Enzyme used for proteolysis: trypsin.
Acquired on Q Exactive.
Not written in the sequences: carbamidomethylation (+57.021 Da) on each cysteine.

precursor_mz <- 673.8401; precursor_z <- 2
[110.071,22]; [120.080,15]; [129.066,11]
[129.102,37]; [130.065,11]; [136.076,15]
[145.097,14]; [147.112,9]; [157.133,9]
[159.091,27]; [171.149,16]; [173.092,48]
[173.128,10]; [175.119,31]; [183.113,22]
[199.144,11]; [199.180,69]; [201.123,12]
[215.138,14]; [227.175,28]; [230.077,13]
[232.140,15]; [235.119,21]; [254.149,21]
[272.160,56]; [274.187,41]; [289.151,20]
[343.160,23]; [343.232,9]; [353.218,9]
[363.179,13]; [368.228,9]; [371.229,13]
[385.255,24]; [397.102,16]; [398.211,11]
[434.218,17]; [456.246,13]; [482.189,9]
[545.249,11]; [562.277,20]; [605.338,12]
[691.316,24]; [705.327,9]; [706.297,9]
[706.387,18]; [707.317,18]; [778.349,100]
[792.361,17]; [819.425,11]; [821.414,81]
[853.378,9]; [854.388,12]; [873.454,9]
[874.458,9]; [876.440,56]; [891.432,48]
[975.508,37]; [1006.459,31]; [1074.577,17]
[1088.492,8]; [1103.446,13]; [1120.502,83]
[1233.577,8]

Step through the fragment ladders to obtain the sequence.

The 2+ precursor at m/z 673.8401 corresponds to a neutral mass of 1345.666 Da.

y ladder (C-terminus first), start = water + proton (19.018):
y1 175.119: +156.101 = R
y3 363.179: +188.060 = a gap that fits G + M, or S + T (order open)
y4 434.218: +71.039 = A
y5 562.277: +128.059 = Q
y6 691.316: +129.039 = E
y7 778.349: +87.033 = S
y8 891.432: +113.083 = L/I
y9 1006.459: +115.027 = D
y10 1120.502: +114.043 = N
y11 1233.577: +113.075 = L/I
Remainder from the last y ion to MH+: 113.10 = L/I

From the N-terminus, the b series, with one proton (1.007) as its origin:
b2 227.175: +226.168 = a gap consistent with L/I + L/I
b4 456.246: +229.071 = a gap that fits D + N (order open)

So far the sequence reads LLNDLSEQA[gap 188.060]R, with masses in place of the unread parts. L = Leu or Ile.

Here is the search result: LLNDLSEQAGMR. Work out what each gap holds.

188.060 Da is GM, whose residues add up to 188.062.
The whole peptide comes to 1345.666 Da, against 1345.666 measured.

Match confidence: 99%
Peak labels:
- y1+, 175.119
- y3+, 363.179
- y4+, 434.218
- y5+, 562.277
- y6+, 691.316
- y7+, 778.349
- y8+, 891.432
- y9+, 1006.459
- y10+, 1120.502
- y11+, 1233.577
- b2+, 227.175
- b4+, 456.246
- y5-NH3+, 545.249
- a2+, 199.180
- internal-LND, 343.160
Probably co-isolated: TAVVVGTITDDVR (2+), giving b2+ 173.092, b3+ 272.160, y2+ 274.187, b4+ 371.229, y8+ 876.440, y9+ 975.508, y10+ 1074.577